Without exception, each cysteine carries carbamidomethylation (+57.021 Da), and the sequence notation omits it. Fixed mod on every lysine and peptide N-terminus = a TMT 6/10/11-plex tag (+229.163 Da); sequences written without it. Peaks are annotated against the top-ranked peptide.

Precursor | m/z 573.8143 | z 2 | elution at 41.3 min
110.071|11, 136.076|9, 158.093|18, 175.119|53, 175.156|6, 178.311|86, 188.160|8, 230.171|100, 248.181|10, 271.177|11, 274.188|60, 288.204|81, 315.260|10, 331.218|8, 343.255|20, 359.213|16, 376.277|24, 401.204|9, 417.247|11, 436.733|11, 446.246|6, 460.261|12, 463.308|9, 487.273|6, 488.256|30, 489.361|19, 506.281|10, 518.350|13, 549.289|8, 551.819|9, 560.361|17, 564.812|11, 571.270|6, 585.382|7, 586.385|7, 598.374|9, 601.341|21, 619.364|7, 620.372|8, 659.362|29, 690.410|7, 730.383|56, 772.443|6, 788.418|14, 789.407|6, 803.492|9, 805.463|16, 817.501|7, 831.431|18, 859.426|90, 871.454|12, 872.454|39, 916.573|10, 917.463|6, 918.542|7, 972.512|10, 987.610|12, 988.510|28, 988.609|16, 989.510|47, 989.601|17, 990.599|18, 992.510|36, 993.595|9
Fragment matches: 175.119 -> y1 +R; 288.204 -> y2 +L; 417.247 -> y3 +E; 788.418 -> y6 +EIE; 359.213 -> b1 +E; 488.256 -> b2 +E; 601.341 -> b3 +I; 730.383 -> b4 +E; 859.426 -> b5 +E; 972.512 -> b6 +L; 158.093 -> y1-NH3; 271.177 -> y2-NH3; 331.218 -> a1; 460.261 -> a2; 831.431 -> a5; 564.812 -> precursor-H2O^2; 230.171 -> intact tag
Assignment: EEIEELR
Confidence: 0.50
Runners-up: EELEELR, probability 0.45
The I/L forms fit the peaks equally well.
Neutral mass: 1145.614 Da

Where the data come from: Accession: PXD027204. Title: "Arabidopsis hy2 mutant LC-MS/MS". The sample material stems from Arabidopsis thaliana. The sample: strain: Col-4; material: seedlings; genotype: wild type; medium: half-strength Murashige and Skoog, 1% sucrose, agar; fraction: 5. Protease used: trypsin. Spectra were acquired by HCD fragmentation; the instrument was Orbitrap Fusion Lumos.